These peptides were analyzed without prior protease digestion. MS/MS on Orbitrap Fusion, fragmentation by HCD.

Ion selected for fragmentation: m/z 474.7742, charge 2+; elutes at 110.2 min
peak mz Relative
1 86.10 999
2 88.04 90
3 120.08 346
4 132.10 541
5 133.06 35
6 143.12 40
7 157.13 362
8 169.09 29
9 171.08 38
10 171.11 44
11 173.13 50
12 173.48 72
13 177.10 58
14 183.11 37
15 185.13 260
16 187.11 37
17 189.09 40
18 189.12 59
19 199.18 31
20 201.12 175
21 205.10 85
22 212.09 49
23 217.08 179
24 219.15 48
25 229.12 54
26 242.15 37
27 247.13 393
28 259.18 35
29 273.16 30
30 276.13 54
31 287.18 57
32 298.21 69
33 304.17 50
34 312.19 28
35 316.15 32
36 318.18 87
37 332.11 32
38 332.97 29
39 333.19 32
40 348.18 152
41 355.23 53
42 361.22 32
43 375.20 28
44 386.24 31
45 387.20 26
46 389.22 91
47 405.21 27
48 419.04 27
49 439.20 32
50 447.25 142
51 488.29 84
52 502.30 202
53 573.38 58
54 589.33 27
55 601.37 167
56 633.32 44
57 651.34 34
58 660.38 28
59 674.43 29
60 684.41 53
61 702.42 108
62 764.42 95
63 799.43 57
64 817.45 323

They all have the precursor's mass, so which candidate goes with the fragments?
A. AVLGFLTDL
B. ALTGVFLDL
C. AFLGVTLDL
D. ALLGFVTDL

Answer: D
Series b and y, matched ions: 8 for A, 7 for B, 7 for C and 13 for D.

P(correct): 99%
Explained peaks: 86.10 is immonium L/I; 132.10 is y1; 247.13 is y2; 157.13 is a2; 120.08 is immonium F; 817.45 is b8; 185.13 is b2; 502.30 is b5; 217.08 is internal-TD; 201.12 is internal-VT; 601.37 is b6; 348.18 is y3; 447.25 is y4; 702.42 is b7; 764.42 is y7; 88.04 is immonium D; 318.18 is internal-LGF; 205.10 is internal-GF; 298.21 is b3; 573.38 is a6; 177.10 is internal-GF-CO; 799.43 is b8-H2O; 229.12 is y2-H2O; 684.41 is b7-H2O; 355.23 is b4; 304.17 is internal-GFV; 173.13 is internal-VT-CO; 633.32 is y6-H2O; 171.11 is internal-LG; 143.12 is internal-LG-CO; 189.09 is internal-TD-CO; 183.11 is internal-VT-H2O; 651.34 is y6; 316.15 is internal-VTD; 674.43 is a7; 405.21 is internal-GFVT